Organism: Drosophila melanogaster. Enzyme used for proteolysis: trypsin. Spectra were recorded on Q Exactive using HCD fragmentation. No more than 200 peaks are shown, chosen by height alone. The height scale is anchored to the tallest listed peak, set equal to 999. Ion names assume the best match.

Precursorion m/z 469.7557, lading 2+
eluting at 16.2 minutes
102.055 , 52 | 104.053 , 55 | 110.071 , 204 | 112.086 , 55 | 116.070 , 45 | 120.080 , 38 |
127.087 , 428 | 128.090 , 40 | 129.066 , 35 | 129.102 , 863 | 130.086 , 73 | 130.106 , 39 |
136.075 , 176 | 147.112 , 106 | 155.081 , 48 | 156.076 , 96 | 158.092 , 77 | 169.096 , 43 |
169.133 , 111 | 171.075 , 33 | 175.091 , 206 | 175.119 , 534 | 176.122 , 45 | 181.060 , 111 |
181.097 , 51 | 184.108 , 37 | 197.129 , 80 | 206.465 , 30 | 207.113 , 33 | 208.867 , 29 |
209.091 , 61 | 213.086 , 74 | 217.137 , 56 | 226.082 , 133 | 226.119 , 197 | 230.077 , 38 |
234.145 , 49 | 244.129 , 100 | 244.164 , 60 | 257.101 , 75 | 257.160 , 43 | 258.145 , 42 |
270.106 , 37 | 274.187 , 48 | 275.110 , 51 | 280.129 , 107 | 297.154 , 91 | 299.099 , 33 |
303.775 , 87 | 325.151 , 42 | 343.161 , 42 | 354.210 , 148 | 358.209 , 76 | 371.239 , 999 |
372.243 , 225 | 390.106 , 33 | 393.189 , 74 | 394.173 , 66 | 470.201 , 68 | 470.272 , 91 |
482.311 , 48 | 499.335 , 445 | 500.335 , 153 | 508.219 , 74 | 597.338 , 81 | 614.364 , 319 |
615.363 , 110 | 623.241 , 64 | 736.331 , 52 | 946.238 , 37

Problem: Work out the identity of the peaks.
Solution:
175.119,y1
274.187,y2
371.239,y3
499.335,y4
614.364,y5
226.082,b2
325.151,b3
158.092,y1-17
257.160,y2-17
354.210,y3-17
482.311,y4-17
597.338,y5-17
297.154,a3
112.086,imm R-17
176.122,y1+i
372.243,y3+i
500.335,y4+i
615.363,y5+i

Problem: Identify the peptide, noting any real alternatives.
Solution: [Gln->pyro-Glu]-QNVDKPVR
Match probability: 99%
Apparently also in the isolation window: AMIDNC[Carbamidomethyl]SK [z=2] - y1 147.112, y2 234.145, y3 394.173, y4 508.219, y5 623.241, y6 736.331